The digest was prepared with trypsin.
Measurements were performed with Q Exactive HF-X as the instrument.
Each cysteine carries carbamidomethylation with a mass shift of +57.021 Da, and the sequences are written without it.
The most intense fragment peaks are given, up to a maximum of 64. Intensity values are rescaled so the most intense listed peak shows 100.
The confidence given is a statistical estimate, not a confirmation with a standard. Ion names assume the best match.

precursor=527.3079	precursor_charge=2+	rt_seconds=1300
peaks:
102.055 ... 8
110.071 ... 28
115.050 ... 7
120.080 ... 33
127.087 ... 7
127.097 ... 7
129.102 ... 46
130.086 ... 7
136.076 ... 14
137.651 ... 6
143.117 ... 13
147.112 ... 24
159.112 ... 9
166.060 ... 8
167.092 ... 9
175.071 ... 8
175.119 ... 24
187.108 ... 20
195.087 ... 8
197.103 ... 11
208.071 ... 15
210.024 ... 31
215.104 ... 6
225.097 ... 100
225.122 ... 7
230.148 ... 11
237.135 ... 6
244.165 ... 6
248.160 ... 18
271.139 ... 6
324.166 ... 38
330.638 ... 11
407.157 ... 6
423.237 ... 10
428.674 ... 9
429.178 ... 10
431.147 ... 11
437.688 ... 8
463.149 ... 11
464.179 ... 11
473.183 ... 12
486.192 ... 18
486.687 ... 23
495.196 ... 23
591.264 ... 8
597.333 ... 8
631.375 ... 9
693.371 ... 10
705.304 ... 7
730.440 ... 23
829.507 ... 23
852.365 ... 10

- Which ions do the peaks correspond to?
  imm(H) = 110.071, y1-H2O = 129.102, y1-NH3 = 130.086, y1 = 147.112, a2 = 197.103, b2 = 225.097, y2-H2O = 230.148, y2 = 248.160, int. VNG = 271.139, b3 = 324.166, b4 = 423.237, y6 = 631.375, b7 = 693.371, y7 = 730.440, y8 = 829.507

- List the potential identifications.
  SHVVVNGITK (confident)

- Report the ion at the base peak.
  That's b2 at m/z 225.097, in other words the first 2 residues (SH), charge 1+.